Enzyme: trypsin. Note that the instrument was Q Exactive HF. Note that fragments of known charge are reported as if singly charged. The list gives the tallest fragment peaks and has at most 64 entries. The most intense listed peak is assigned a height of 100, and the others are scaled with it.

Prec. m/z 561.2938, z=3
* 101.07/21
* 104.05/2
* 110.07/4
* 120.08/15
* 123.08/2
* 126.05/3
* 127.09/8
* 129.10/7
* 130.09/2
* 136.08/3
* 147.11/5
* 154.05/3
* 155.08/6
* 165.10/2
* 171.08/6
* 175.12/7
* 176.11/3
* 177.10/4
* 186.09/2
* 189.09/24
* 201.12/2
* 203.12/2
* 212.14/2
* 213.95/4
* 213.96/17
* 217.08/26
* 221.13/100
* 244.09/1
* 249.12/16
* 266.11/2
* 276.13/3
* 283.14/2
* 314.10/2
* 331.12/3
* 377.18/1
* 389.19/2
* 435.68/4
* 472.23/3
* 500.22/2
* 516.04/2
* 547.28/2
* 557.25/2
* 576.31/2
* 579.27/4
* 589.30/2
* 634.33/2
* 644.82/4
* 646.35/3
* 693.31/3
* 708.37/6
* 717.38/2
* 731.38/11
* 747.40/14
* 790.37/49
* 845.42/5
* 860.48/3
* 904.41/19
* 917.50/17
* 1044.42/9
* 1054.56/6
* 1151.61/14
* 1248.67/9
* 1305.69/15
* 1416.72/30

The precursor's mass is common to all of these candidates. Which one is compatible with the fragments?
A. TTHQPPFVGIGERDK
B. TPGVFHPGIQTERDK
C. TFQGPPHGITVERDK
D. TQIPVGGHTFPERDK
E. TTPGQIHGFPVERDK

C, sequence TFQGPPHGITVERDK. Matched b and y fragment ions: 4 for A, 2 for B, 14 for C, 2 for D and 3 for E.

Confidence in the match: 0.99
Identified fragments: 147.11 = y(1) | 547.28 = y(4) | 646.35 = y(5) | 747.40 = y(6) | 860.48 = y(7) | 917.50 = y(8) | 1054.56 = y(9) | 1151.61 = y(10) | 576.31 = y(10)(2+) | 1248.67 = y(11) | 1305.69 = y(12) | 717.38 = y(13)(2+) | 249.12 = b(2) | 377.18 = b(3) | 129.10 = y(1)-H2O | 130.09 = y(1)-NH3 | 1416.72 = y(13)-NH3 | 708.37 = y(13)-H2O(2+) | 221.13 = a(2) | 127.09 = internal GP-CO | 155.08 = internal GP | 186.09 = internal QG | 201.12 = internal TV | 276.13 = internal FQ | 283.14 = internal QGP | 389.19 = internal GPPH | 101.07 = Imm-Q | 110.07 = Imm-H | 120.08 = Imm-F